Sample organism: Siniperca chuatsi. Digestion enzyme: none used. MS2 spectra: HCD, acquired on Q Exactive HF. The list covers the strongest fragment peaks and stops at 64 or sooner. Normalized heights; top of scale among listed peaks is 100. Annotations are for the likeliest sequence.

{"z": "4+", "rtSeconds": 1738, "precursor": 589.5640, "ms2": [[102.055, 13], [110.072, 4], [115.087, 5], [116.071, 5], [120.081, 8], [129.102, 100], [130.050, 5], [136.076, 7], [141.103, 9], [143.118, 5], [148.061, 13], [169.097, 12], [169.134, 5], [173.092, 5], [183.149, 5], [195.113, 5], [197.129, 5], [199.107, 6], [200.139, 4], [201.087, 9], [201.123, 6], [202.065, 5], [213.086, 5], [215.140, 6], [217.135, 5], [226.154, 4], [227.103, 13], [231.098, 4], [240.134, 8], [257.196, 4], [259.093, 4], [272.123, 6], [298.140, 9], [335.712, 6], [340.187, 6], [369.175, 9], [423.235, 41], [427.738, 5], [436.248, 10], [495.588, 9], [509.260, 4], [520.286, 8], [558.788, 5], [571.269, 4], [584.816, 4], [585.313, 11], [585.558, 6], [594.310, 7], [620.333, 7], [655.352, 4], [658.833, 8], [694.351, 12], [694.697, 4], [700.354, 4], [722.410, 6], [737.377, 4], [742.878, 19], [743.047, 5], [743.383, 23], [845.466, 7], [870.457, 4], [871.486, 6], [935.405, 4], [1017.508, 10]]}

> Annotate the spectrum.
m/z 148.06: y1
m/z 845.47: y6
m/z 423.24: y6^2+
m/z 1017.51: y8
m/z 509.26: y8^2+
m/z 558.79: y9^2+
m/z 594.31: y10^2+
m/z 658.83: y11^2+
m/z 694.35: y12^2+
m/z 742.88: y13^2+
m/z 495.59: y13^3+
m/z 700.35: y18^3+
m/z 743.05: y19^3+
m/z 257.20: b2
m/z 129.10: b2^2+
m/z 871.49: b7
m/z 436.25: b7^2+
m/z 520.29: b9^2+
m/z 584.82: b10^2+
m/z 620.33: b11^2+
m/z 130.05: y1-18
m/z 427.74: b7-17^2+
m/z 585.31: p-17^4+
m/z 141.10: int. PA-28
m/z 169.10: int. PA
m/z 173.09: int. AE-28
m/z 199.11: int. EP-28
m/z 201.09: int. AE
m/z 227.10: int. EP
m/z 231.10: int. EE-28
m/z 259.09: int. EE
m/z 272.12: int. AEA
m/z 298.14: int. EPA
m/z 369.18: int. PAEA
m/z 102.06: immonium E
m/z 743.38: y13^2+ 13C

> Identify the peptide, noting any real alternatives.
{"KKEVKEEPAEAVGDWRKNIE": "99%"}

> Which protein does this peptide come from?
Troponin I (B9VJM2), residues 140 to 159.

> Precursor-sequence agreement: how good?
Computed m/z 589.5630, giving +1.6 ppm error.

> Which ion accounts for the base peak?
Ion b2^2+ is the peak at m/z 129.102: the first 2 residues (KK), charge 2+.

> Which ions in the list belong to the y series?
y1, y6, y8, y9, y10, y11, y12, y13, y18 and y19.